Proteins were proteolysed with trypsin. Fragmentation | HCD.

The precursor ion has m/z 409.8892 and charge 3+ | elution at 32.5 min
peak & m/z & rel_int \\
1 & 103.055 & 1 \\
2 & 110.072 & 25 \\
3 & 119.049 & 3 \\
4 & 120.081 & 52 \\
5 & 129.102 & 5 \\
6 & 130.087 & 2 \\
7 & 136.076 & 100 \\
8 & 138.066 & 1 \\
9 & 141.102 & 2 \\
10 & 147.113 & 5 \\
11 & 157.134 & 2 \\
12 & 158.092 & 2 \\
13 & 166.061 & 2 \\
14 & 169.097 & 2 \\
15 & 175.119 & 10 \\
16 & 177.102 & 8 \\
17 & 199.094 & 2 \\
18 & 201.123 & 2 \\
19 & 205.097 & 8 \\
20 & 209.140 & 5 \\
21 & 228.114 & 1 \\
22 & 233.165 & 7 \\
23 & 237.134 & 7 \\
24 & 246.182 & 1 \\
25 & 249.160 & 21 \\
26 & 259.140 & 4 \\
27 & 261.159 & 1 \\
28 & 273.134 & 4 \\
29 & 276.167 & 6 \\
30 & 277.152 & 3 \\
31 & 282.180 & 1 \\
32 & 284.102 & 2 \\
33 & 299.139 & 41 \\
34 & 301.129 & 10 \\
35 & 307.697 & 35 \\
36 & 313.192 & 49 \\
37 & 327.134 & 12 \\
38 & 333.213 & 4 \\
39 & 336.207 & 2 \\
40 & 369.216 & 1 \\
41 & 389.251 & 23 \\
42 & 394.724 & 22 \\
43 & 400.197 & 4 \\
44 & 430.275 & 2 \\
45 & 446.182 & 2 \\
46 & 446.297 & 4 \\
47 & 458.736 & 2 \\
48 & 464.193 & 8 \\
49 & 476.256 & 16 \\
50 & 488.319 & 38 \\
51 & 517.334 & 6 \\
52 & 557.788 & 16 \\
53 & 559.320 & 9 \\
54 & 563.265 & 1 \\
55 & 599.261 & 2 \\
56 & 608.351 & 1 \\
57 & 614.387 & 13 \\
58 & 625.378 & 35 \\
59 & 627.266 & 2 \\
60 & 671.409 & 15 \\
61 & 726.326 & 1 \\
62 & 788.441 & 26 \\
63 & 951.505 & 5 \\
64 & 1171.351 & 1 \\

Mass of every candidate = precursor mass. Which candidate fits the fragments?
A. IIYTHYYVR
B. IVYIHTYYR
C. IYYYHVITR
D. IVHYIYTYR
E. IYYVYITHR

Option: C; peptide: IYYYHVITR.

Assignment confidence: confident
Marked peaks: Imm-H = 110.072 | Imm-Y = 136.076 | y1-NH3 = 158.092 | y1 = 175.119 | internal HV-CO = 209.140 | internal HV = 237.134 | a2 = 249.160 | internal YH-CO = 273.134 | y2 = 276.167 | b2 = 277.152 | internal YY-CO = 299.139 | internal YH = 301.129 | y5(2+) = 313.192 | internal YY = 327.134 | y3 = 389.251 | y6(2+) = 394.724 | internal YHV = 400.197 | internal YYH = 464.193 | y7(2+) = 476.256 | y4 = 488.319 | y8(2+) = 557.788 | internal YYHV = 563.265 | y5-NH3 = 608.351 | y5 = 625.378 | y6 = 788.441 | y7 = 951.505